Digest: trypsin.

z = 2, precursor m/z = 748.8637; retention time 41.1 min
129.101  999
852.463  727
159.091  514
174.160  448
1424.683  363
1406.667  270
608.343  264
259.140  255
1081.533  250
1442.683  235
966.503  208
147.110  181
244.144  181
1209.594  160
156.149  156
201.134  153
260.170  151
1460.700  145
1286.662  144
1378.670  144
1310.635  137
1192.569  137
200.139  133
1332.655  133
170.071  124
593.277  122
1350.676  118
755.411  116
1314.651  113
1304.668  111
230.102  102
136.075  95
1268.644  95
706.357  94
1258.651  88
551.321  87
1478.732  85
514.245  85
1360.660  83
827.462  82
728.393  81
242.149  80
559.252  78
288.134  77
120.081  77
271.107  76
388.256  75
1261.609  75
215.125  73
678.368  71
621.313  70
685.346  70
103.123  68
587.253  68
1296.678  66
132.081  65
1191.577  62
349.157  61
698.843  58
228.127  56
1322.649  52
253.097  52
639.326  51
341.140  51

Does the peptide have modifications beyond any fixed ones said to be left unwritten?
No reportable modification.

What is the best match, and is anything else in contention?
WTQDNPFGYQIK
Confidence: 0.99

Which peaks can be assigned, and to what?
388.256  y3
551.321  y4
608.343  y5
755.411  y6
852.463  y7
966.503  y8
1081.533  y9
1209.594  y10
1310.635  y11
288.134  b2
129.101  y1-H2O
1191.577  y10-H2O
1192.569  y10-NH3
593.277  int PFGYQ
706.357  int PFGYQI
120.081  immonium F
136.075  immonium Y
159.091  immonium W

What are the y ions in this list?
y3, y4, y5, y6, y7, y8, y9, y10 and y11.

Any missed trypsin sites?
Zero.